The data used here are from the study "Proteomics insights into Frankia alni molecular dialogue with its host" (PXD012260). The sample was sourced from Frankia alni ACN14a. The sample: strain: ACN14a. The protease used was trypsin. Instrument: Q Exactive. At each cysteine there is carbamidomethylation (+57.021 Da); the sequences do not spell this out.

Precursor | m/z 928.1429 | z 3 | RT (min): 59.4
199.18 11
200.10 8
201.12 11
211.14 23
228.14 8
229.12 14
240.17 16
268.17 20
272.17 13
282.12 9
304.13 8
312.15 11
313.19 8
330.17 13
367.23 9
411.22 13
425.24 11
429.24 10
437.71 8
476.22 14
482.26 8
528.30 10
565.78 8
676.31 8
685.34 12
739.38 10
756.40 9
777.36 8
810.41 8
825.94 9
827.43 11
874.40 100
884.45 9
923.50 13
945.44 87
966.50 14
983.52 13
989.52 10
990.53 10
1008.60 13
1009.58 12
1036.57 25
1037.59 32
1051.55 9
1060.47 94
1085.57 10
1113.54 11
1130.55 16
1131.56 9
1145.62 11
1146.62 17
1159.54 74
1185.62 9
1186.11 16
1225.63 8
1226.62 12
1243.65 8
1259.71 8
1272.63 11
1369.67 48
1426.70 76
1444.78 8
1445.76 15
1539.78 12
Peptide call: LDTVVNNAGVM[Oxidation]LLGPIVDAPTAEWDR (99%)
Elemental formula: C122H196N32O40S | Error: +2.2 ppm | Intensity explained: 72% | Bond coverage: 20 of 25 | From protein: Clavaldehyde dehydrogenase (cad, Q0RGK7) | Protein positions: 81-106 | Observed mass: 2781.407 Da
Fragment ions: 201.12: a2, 211.14: int PI, 228.14: int AGV, 229.12: b2, 268.17: int LGP, 304.13: int GVM[Oxidation], 312.15: b3-18, 313.19: int VVN, 330.17: b3, 367.23: int GPIV, 411.22: b4-18, 425.24: int PIVD, 429.24: b4, 437.71: y7^2+, 476.22: y3, 528.30: b5, 676.31: y5, 685.34: y12^2+, 756.40: b7, 777.36: y6, 810.41: b8-17, 827.43: b8, 874.40: y7, 884.45: b9, 945.44: y8, 966.50: b10-17, 983.52: b10, 1060.47: y9, 1113.54: b11-17, 1130.55: b11, 1159.54: y10, 1225.63: b12-18, 1226.62: b12-17, 1243.65: b12, 1272.63: y11, 1369.67: y12, 1426.70: y13, 1539.78: y14